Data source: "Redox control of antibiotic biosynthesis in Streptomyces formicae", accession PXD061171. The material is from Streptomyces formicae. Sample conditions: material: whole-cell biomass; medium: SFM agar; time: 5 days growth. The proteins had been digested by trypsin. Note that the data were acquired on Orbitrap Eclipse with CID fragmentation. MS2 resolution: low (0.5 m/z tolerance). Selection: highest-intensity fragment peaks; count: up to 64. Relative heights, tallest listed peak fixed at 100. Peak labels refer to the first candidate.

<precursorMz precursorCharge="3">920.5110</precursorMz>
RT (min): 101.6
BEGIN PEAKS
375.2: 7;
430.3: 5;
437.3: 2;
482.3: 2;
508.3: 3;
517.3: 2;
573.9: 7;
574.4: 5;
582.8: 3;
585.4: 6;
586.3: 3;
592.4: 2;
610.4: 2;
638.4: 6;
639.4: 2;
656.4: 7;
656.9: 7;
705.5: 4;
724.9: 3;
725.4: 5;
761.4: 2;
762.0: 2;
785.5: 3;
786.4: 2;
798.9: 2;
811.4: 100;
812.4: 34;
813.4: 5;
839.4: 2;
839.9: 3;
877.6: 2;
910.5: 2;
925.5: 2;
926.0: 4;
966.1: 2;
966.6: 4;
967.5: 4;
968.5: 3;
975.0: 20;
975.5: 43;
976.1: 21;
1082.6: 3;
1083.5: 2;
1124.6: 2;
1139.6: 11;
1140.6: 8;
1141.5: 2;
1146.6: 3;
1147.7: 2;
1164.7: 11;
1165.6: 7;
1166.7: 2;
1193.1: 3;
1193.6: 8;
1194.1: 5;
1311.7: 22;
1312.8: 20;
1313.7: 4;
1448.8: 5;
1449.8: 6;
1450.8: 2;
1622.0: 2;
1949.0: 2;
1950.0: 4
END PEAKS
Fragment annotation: 375.2 is y_3 | 574.4 is b_3-H2O | 585.4 is y_5 | 586.3 is y_5 iso1 | 592.4 is b_3 | 705.5 is b_4 | 724.9 is y_14 2+ | 798.9 is y_15 2+ | 811.4 is y_7 | 812.4 is y_7 iso1 | 839.4 is b_14 2+ | 877.6 is b_6 | 910.5 is y_8 | 925.5 is b_16 2+ | 966.1 is b_17-H2O 2+ | 967.5 is y_9 | 975.5 is b_17 2+ | 1082.6 is y_10 | 1083.5 is y_10 iso1 | 1139.6 is y_11 | 1140.6 is y_11 iso1 | 1146.6 is b_9-H2O | 1147.7 is b_9-H2O iso1 | 1164.7 is b_9 | 1165.6 is b_9 iso1 | 1193.6 is b_21 2+ | 1311.7 is b_10 | 1312.8 is b_10 iso1 | 1448.8 is y_14
Proposed peptides:
  (tmtpro)-STVLTASSLFPLVGDGVPEPIAER, probability 99%
Monoisotopic mass: 2758.5078 Da
Precursor error: +1.2 ppm
Matched intensity: 68%
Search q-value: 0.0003
Protein: Mannosylglycerate hydrolase MGH1-like glycoside hydrolase domain-containing protein (KY5_0712, A0A291Q1W1)
Residues: 290-313
Organism: Streptomyces formicae
Observed mass: 2758.511 Da